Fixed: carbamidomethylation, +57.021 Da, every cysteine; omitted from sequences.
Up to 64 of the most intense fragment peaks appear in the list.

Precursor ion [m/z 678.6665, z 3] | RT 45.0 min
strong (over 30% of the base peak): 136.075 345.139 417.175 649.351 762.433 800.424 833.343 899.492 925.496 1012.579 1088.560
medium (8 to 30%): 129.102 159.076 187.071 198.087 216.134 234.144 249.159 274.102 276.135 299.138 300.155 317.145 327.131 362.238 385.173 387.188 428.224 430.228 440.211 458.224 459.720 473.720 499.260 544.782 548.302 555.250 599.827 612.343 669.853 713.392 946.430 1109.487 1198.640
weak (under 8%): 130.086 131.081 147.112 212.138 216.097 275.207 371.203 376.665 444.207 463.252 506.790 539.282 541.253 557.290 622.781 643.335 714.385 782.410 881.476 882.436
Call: M(+15.99)KEGQQDIYYITGESKK
Reliability: 99%
Elemental formula: C88H140N22O31S
Theoretical neutral mass: 2032.9776 Da
Precursor error: +0.1 ppm
Intensity explained: 51%
Cleavages seen: 10 of 16
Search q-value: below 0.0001
Taxon: Marchantia polymorpha
Precursor neutral mass: 2032.978 Da
Residues the ladder does not order: M1-K2, E3-D7, G13-E14
What each peak is: y1-H2O at 129.102, y1-NH3 at 130.086, int(TG-CO) at 131.081, imm Y at 136.075, y1 at 147.112, int(TG) at 159.076, int(EG) at 187.071, b2-CH4SO at 212.138, int(SK) at 216.134, int(GES) at 274.102, y2 at 275.207, b2 at 276.135, int(YY-CO) at 299.138, int(YY) at 327.131, y3 at 362.238, b7²⁺ at 417.175, y8²⁺ at 463.252, b8²⁺ at 473.720, y9²⁺ at 544.782, y5 at 548.302, b9²⁺ at 555.250, y6 at 649.351, y7 at 762.433, b7 at 833.343, y8 at 925.496, b8 at 946.430, y9 at 1088.560, b9 at 1109.487

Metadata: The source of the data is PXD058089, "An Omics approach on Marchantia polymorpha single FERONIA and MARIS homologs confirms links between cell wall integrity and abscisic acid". Taxon: Marchantia polymorpha. Sample conditions: run type: fraction series; material: thallus with rhizoids; pooled conditions: Tak-1, Tak-2, Mpfer-1, Mpmri-1; extract: strong cation exchange fractionation; fraction: SCX fraction 8. Cleavage enzyme: trypsin. MS2 spectra: HCD, acquired on Q Exactive Plus.